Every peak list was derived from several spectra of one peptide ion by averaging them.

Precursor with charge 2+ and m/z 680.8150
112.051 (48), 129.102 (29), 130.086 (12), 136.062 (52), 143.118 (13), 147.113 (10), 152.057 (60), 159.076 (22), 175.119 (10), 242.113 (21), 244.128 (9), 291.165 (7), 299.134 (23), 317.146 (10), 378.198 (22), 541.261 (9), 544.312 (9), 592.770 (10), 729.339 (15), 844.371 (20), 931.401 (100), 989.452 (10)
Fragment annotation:
mz,ion
129.102,y1-H2O
130.086,y1-NH3
147.113,y1
159.076,b2
242.113,b3-H2O
291.165,y3
299.134,b4-H2O
317.146,b4
378.198,y4
541.261,y5
592.770,y12-H2O 2+
729.339,y7
844.371,y8
931.401,y9
Assignment: ASTGISDTSYSGSK
Estimated probability: 99%
Mods: none
Chemical formula: C55H89N15O25
Intensity explained: 59%
Backbone bonds with an ion: 9 of 13
Protein: Outer membrane protein TolC (tolC, P02930)
Protein's organism: Escherichia coli
Residues whose order the peaks leave open: A1-S2, T3-G4, T8-S9, G12-S13

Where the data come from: The sample was taken from Escherichia coli. These are HCD spectra.